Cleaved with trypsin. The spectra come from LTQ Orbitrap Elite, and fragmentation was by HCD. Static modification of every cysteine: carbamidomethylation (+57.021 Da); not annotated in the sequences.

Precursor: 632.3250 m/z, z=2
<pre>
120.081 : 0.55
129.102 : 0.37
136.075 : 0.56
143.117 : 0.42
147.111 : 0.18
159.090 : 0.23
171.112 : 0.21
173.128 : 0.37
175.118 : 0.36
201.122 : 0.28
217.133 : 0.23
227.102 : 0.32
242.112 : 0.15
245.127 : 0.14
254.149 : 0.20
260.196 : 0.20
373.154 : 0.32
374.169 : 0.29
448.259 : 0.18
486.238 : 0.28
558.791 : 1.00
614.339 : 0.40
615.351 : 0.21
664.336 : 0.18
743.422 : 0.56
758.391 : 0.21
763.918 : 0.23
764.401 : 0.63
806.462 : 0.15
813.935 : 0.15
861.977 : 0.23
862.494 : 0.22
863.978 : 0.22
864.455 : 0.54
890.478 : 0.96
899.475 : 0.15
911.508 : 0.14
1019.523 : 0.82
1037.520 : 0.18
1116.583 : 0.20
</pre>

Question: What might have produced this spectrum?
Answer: FPEFQNNLVR (confident)

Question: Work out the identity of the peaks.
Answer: 120.081 immonium F; 175.118 y1; 217.133 a2; 227.102 PE internal; 245.127 b2; 374.169 b3; 558.791 y9^2+; 615.351 y5; 890.478 y7; 1019.523 y8; 1116.583 y9

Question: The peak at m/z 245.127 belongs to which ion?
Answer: The ion b2 accounts for m/z 245.127: the first 2 residues (FP), charge 1+.

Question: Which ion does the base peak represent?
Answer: Ion y9^2+ is the peak at m/z 558.791: the last 9 residues (PEFQNNLVR), charge 2+.

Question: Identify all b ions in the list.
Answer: b2 and b3.

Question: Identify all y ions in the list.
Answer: y1, y5, y7, y8 and y9.